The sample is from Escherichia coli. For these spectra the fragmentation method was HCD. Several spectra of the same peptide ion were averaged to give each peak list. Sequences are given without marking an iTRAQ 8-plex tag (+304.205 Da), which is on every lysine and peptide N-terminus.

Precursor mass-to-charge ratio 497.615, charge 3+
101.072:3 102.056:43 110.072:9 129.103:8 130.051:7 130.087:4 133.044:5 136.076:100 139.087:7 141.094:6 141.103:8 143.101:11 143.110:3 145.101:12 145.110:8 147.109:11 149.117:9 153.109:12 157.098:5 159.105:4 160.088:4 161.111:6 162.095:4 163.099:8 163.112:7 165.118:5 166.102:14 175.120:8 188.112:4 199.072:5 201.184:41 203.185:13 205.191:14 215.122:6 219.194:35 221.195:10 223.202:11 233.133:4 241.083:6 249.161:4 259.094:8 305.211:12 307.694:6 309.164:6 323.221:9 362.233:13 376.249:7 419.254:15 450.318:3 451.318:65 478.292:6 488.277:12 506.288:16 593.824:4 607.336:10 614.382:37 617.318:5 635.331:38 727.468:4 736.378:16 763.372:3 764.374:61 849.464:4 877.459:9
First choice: GGSEELYK
Estimated confidence: secure, 99%
Next best: nothing close
Modified residues: only the fixed ones
Intensity explained: 57%
Bonds covered: 7 of 7
Protein match: Serine hydroxymethyltransferase (glyA, P0A825)
Organism: Escherichia coli
Residues the ladder does not order: none
Peaks accounted for: 451.32 = y1 +K | 614.38 = y2 +Y | 307.69 = y2(2+) | 727.47 = y3 +L | 362.23 = b1 +G | 419.25 = b2 +G | 506.29 = b3 +S | 635.33 = b4 +E | 764.37 = b5 +E | 877.46 = b6 +L | 488.28 = b3-18 | 617.32 = b4-18 | 478.29 = a3 | 607.34 = a4 | 736.38 = a5 | 849.46 = a6 | 241.08 = EE-18 internal | 259.09 = EE internal | 102.06 = Imm-E | 136.08 = Imm-Y | 305.21 = cleaved tag